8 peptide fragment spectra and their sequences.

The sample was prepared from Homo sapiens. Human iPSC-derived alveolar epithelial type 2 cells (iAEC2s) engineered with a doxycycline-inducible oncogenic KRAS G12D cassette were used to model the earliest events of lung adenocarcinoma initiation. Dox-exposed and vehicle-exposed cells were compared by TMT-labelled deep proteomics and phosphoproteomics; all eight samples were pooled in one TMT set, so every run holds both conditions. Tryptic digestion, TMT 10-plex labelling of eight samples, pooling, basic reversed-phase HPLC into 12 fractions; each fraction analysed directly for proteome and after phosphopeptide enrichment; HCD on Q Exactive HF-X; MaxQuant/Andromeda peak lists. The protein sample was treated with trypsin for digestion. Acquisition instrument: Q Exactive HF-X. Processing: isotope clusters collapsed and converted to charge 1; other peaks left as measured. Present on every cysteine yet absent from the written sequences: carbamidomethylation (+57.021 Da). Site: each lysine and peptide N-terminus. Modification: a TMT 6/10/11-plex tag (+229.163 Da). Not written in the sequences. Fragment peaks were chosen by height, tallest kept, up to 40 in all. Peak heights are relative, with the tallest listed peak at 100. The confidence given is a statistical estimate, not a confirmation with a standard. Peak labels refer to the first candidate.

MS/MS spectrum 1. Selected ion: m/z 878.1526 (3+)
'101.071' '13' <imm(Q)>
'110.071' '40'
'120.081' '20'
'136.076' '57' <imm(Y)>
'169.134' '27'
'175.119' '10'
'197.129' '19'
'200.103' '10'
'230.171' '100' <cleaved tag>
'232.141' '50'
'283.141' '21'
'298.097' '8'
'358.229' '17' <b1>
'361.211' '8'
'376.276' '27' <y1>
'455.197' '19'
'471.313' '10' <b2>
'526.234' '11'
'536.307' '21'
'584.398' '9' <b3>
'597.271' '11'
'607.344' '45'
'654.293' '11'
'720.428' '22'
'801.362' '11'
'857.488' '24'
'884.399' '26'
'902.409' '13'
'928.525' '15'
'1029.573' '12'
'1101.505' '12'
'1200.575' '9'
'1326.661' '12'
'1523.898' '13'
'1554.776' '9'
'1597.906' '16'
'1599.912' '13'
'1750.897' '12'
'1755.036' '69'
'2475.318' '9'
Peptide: QLLMGMADKNIQYYEK - 90%

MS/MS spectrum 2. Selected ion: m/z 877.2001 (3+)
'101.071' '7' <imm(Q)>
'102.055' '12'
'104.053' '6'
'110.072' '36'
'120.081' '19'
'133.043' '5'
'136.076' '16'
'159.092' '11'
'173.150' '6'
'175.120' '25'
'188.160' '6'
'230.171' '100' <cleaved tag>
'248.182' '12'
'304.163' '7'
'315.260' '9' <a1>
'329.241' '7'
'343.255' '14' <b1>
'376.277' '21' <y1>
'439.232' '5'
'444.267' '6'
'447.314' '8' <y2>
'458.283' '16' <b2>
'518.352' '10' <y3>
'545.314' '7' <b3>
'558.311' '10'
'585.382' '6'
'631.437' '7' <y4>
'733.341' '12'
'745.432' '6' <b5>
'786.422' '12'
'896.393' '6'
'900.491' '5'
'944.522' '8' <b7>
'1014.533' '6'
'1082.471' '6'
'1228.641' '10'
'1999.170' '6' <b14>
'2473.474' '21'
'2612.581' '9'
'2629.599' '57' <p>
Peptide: IDSLSAQLSQLQKQLAAK - 99%

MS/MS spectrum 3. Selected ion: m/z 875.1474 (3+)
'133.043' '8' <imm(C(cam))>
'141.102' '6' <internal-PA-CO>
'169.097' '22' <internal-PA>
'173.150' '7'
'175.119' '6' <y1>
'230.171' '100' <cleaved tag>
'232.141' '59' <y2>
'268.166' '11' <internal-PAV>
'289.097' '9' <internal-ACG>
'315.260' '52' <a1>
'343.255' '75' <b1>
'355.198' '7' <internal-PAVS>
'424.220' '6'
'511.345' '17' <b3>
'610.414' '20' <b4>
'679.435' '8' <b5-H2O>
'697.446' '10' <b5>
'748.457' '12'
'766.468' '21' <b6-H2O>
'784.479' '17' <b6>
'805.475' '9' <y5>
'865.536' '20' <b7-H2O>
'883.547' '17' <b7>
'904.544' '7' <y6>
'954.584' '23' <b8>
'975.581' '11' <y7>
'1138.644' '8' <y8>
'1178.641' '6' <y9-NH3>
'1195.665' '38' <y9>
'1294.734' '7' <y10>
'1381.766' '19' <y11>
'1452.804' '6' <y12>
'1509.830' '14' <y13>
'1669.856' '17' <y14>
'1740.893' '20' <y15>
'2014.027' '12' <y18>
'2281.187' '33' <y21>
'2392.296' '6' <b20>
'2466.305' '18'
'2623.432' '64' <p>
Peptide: LPAVSSVACGASVGYAVTKDGR - 99%

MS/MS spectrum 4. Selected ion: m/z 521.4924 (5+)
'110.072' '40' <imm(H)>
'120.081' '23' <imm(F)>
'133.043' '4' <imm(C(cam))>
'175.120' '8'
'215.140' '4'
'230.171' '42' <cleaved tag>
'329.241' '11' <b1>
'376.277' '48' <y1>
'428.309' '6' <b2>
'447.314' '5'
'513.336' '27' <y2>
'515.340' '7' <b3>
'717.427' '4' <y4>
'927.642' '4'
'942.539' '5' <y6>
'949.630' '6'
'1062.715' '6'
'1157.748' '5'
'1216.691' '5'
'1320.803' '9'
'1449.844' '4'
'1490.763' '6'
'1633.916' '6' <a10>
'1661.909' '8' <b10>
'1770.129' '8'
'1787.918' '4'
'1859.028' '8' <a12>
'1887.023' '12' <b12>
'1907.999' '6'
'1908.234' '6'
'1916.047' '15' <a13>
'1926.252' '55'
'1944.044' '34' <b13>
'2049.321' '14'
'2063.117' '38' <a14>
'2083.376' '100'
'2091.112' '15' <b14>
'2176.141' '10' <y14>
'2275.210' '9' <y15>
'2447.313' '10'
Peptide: VVSSCQEKREPQGFHK - 99%

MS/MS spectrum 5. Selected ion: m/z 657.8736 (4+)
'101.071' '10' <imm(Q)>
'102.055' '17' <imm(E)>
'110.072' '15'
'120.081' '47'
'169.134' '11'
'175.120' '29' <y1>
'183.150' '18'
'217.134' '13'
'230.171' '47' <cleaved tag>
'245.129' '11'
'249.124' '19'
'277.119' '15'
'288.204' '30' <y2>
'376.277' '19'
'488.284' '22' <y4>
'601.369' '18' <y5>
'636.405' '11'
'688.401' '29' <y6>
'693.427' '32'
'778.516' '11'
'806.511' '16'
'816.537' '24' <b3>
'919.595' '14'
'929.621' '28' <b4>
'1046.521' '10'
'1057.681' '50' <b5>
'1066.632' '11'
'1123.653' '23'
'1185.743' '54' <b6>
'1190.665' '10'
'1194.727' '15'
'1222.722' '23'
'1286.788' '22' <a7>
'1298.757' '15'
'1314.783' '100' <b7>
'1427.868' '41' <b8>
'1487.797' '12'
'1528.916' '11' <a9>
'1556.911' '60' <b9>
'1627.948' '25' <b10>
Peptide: TQKLQQELEAANQSLAELR - 99%

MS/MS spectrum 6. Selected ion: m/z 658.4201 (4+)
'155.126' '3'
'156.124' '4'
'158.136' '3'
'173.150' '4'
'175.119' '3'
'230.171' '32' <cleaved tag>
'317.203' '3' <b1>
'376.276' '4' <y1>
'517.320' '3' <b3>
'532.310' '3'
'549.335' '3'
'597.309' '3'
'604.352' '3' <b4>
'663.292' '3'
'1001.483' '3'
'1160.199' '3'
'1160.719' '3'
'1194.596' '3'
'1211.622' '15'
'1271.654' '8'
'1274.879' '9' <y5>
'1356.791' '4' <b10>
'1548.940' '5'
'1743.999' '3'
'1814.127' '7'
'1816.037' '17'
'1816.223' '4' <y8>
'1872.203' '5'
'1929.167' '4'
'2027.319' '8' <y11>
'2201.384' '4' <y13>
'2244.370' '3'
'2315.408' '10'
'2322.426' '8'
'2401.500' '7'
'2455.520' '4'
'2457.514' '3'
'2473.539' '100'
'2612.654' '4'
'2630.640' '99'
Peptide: SLSSPGGPSKPKKSK - 90%

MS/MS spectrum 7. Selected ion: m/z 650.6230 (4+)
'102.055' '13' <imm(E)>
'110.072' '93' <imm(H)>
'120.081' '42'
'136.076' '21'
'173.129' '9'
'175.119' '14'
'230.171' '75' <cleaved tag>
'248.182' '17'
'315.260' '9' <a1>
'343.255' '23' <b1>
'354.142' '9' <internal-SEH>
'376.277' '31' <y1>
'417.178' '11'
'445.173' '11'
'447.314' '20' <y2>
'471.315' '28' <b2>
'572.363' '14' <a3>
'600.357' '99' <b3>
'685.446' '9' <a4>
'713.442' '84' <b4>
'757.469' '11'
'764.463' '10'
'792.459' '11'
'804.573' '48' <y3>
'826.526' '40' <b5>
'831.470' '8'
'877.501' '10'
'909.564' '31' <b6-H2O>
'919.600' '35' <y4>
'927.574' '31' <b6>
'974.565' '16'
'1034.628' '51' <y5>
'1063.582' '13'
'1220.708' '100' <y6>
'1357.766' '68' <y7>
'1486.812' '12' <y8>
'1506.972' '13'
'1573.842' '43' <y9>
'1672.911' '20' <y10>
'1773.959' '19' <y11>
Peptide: LQELLTVSEHWDDKAK - 99%

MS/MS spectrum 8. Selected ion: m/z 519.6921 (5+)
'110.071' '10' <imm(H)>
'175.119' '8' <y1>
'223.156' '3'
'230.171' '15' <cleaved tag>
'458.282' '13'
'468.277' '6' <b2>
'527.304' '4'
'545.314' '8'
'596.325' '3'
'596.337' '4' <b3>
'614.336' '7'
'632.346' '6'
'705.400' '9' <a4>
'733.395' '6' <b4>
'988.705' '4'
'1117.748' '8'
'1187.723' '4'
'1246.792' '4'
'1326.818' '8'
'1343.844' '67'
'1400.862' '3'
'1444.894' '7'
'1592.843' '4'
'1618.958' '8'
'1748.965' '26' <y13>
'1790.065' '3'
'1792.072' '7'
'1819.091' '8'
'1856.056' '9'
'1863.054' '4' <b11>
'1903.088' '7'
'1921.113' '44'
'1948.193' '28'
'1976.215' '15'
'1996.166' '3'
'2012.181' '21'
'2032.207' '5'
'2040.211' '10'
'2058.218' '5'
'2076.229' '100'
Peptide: THQHIPYRENKNLTGTAR - 90%